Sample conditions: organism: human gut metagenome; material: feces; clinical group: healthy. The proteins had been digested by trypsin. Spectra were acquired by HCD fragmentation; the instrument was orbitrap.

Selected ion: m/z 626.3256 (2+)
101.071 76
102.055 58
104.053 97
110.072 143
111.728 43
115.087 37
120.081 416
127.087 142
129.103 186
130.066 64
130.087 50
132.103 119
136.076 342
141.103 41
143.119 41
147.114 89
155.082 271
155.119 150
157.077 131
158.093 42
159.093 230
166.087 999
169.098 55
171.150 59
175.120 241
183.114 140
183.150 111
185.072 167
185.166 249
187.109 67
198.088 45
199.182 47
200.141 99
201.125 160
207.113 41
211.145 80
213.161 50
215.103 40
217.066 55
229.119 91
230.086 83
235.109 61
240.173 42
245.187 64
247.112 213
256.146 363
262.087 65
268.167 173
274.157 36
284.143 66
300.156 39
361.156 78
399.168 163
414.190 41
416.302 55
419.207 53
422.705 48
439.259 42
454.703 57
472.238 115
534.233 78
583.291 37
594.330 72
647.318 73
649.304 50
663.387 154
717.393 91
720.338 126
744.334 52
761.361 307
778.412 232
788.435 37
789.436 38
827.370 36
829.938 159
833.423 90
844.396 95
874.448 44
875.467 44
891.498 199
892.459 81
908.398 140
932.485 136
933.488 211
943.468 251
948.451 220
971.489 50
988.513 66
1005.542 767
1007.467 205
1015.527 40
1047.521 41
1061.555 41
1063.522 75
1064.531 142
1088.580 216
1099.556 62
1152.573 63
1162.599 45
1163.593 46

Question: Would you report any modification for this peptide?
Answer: Yes, the peptide bears oxidation on M2.

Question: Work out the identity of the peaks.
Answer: 132.10 = y1 +L | 245.19 = y2 +L | 663.39 = y5 +RFD | 778.41 = y6 +D | 891.50 = y7 +L | 1005.54 = y8 +N | 1152.57 = y9 +M(+15.99) | 247.11 = b2 +VM(+15.99) | 361.16 = b3 +N | 1007.47 = b8 | 988.51 = y8-NH3 | 1088.58 = y9-CH4SO | 183.11 = b2-CH4SO | 943.47 = b8-CH4SO | 594.33 = prec-CH4SO++ | 419.21 = DRF internal | 534.23 = DRFD internal | 104.05 = Imm-M | 120.08 = Imm-F

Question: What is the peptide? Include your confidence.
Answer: VM(+15.99)NLDRFDLL, 0.99

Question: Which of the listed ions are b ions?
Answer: b2, b3 and b8.

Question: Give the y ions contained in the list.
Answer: y1, y2, y5, y6, y7, y8 and y9.

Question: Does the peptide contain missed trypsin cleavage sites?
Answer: n = 1; after R6.